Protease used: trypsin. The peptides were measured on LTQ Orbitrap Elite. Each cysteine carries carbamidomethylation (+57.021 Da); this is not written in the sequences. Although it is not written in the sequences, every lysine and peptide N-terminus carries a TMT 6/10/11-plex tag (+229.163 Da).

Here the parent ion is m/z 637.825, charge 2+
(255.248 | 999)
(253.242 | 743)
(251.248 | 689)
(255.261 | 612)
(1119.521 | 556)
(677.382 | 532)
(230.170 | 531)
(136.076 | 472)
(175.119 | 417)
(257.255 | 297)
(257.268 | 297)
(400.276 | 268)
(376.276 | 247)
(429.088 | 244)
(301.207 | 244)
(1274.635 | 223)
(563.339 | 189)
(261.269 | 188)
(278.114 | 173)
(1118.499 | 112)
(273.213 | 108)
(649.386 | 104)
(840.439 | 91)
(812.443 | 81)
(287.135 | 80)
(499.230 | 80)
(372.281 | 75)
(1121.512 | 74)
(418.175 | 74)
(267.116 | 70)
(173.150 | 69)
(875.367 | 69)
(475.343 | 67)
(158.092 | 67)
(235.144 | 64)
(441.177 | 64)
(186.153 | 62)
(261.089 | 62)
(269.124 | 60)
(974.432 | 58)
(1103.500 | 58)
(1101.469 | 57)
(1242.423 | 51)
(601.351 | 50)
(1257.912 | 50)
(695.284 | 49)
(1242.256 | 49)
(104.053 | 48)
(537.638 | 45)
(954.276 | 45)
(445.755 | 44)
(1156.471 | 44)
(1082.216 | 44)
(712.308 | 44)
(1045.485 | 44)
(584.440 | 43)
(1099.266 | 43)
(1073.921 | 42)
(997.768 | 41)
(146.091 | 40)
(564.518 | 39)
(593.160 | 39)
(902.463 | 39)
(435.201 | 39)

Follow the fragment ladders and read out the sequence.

The precursor appears at m/z 637.825 with charge 2+; its neutral mass is 1273.635 Da.

y series from the C-terminal end, starting value H2O + H+ (19.018):
y1 175.119: +156.101 = R
y3 435.201: +260.082 = a mass that would fit E + M
y5 712.308: +277.107 = a mass that would fit N + Y
y6 875.367: +163.059 = Y
y7 974.432: +99.065 = V
The last y ion falls 300.21 short of MH+, which corresponds to A with the terminal +229.16

With a proton (1.007) as the starting point, the b ladder from the N-terminus reads:
b1 301.207: +300.200 = A with the terminal +229.16
b2 400.276: +99.069 = V
b3 563.339: +163.063 = Y
b4 677.382: +114.043 = N
b5 840.439: +163.057 = Y
From: last b ion; to: whole peptide (MH+ - H2O); difference: 416.19 = a gap, not read here

Sequence with mass gaps: AVYNY{260.082}R.

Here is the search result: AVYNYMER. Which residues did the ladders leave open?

- ME: calculated 260.083, observed 260.082
Its calculated mass is 1273.633 Da, and the precursor gives 1273.635.

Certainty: 0.99
Peaks accounted for:
m/z 104.053: imm M
m/z 136.076: imm Y
m/z 158.092: y1-NH3
m/z 175.119: y1
m/z 230.170: tag ion
m/z 273.213: a1
m/z 287.135: y2-NH3
m/z 301.207: b1
m/z 372.281: a2
m/z 400.276: b2
m/z 418.175: y3-NH3
m/z 435.201: y3
m/z 441.177: YNY internal
m/z 563.339: b3
m/z 649.386: a4
m/z 677.382: b4
m/z 695.284: y5-NH3
m/z 712.308: y5
m/z 840.439: b5
m/z 875.367: y6
m/z 974.432: y7
m/z 1274.635: p